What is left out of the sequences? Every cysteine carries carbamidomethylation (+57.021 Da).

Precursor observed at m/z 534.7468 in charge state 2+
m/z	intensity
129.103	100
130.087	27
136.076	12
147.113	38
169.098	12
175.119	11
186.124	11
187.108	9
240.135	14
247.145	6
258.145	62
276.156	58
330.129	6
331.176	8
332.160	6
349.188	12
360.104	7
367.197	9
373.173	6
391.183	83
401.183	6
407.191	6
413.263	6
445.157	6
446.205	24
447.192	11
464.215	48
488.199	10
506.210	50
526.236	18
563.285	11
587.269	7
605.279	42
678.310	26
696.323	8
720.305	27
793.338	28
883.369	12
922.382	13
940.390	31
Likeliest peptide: KGYN(deam)VN(deam)DEK
Conf.: 99%
Mods: deamidation on N4 and deamidation on N6; Molecular formula: C45H69N11O19; Precursor mass error: +1.8 ppm; Bonds covered: 8 of 8; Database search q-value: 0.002; Protein: Brain acid soluble protein 1 (BASP1, P80723); Residues the ladder does not order: none
Annotated peaks:
147.113,y1
276.156,y2
391.183,y3
506.210,y4
605.279,y5
720.305,y6
883.369,y7
940.390,y8
186.124,b2
349.188,b3
464.215,b4
563.285,b5
678.310,b6
793.338,b7
922.382,b8
129.103,y1-H2O
130.087,y1-NH3
258.145,y2-H2O
373.173,y3-H2O
488.199,y4-H2O
587.269,y5-H2O
169.098,b2-NH3
331.176,b3-H2O
332.160,b3-NH3
446.205,b4-H2O
447.192,b4-NH3
526.236,precursor-NH3++
330.129,int. N(deam)VN(deam)
360.104,int. N(deam)DE
445.157,int. N(deam)VN(deam)D
136.076,immonium Y

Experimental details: Species: Homo sapiens. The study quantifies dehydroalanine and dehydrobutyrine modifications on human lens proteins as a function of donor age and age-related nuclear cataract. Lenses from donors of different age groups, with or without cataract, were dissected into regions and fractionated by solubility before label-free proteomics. Conditions of this sample: material: lens fiber cells; extract: urea-insoluble fraction. Proteolytic enzyme: trypsin. The peptide ions were fragmented by HCD; the mass spectrometer was Q Exactive.